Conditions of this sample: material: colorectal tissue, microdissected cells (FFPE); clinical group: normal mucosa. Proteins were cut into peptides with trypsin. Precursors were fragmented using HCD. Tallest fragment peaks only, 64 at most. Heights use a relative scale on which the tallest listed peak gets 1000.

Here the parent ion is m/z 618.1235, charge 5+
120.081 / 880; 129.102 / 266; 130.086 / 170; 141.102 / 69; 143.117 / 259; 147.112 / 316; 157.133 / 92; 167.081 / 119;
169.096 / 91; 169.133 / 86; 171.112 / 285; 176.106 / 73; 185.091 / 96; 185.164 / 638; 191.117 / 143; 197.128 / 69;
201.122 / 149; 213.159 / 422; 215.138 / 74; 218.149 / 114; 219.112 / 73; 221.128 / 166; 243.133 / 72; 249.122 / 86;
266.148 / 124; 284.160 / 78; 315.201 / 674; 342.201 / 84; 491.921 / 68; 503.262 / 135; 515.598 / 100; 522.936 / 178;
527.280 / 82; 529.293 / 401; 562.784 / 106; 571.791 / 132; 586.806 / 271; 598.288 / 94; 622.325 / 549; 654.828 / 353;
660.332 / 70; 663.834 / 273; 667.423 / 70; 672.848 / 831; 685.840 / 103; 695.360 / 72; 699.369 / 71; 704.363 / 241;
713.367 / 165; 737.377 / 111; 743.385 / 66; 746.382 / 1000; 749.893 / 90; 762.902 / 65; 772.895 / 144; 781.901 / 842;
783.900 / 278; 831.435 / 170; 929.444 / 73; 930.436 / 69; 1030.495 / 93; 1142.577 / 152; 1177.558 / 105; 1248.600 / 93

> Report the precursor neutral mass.
3085.581 Da, calculated as (m/z − 1.00728) × 5.

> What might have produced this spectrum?
1. VLENAEGARTTPSVVAFTADGERLVGMPAK, probability 99%

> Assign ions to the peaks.
120.081 -> Imm-F, 129.102 -> y1-H2O, 130.086 -> y1-NH3, 141.102 -> internal PA-CO, 143.117 -> internal VA-CO, 147.112 -> y1, 167.081 -> internal PS-H2O, 169.096 -> internal PA, 171.112 -> internal VA, 185.091 -> internal PS, 185.164 -> a2, 191.117 -> internal AF-CO, 201.122 -> y2-NH3, 213.159 -> b2, 215.138 -> internal LE-CO, 218.149 -> y2, 219.112 -> internal AF, 221.128 -> internal FT-CO, 243.133 -> internal LE, 249.122 -> internal FT, 266.148 -> internal PSV-H2O, 284.160 -> internal PSV, 315.201 -> y3, 342.201 -> b3, 503.262 -> y5, 527.280 -> b5, 529.293 -> y10^2, 562.784 -> b11-H2O^2, 571.791 -> b11^2, 586.806 -> y11^2, 622.325 -> y12^2, 654.828 -> b13-H2O^2, 663.834 -> b13^2, 672.848 -> y13^2, 704.363 -> b14-H2O^2, 713.367 -> b14^2, 737.377 -> y14-H2O^2, 746.382 -> y14^2, 762.902 -> b15^2, 772.895 -> y15-H2O^2, 781.901 -> y15^2, 831.435 -> y16^2, 1142.577 -> b11